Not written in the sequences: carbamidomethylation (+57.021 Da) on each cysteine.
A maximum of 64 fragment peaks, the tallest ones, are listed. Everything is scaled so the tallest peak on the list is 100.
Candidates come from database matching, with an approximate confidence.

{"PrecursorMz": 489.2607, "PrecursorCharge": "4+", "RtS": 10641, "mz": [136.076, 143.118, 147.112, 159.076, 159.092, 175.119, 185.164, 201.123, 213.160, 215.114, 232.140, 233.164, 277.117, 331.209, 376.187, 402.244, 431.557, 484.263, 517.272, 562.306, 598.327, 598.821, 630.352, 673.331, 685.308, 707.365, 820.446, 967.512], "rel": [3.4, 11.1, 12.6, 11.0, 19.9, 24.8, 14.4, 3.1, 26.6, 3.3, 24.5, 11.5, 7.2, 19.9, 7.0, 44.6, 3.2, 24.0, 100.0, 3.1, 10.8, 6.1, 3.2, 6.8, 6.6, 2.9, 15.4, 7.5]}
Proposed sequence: KHAPCIIFIDEIDAVGR
Certainty: confident, 99%
Modified residues: only the fixed ones
Calculated mass: 1953.0142 Da
Intensity explained: 66%
Bond coverage: 10 of 16
Protein match: ATP-dependent zinc metalloprotease FtsH (ftsH, Q88DV1)
Residues: 247-263
Ion assignments:
- y1, 175.119
- y2, 232.140
- y3, 331.209
- y4, 402.244
- y5, 517.272
- y6, 630.352
- b6, 707.365
- b7, 820.446
- b8, 967.512
- b8^2, 484.263
- b10^2, 598.327
- y2-NH3, 215.114
- internal-FID, 376.187

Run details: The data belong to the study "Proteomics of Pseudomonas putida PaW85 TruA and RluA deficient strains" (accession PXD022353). Origin (species): Pseudomonas putida KT2440. Sample conditions: strain: PaW85 (KT2440 isogenic); material: whole cells; genotype: rluA deletion; medium: M9 glucose + casamino acids; time: mid-log phase. Protease used: trypsin. The spectra were recorded on LTQ Orbitrap XL.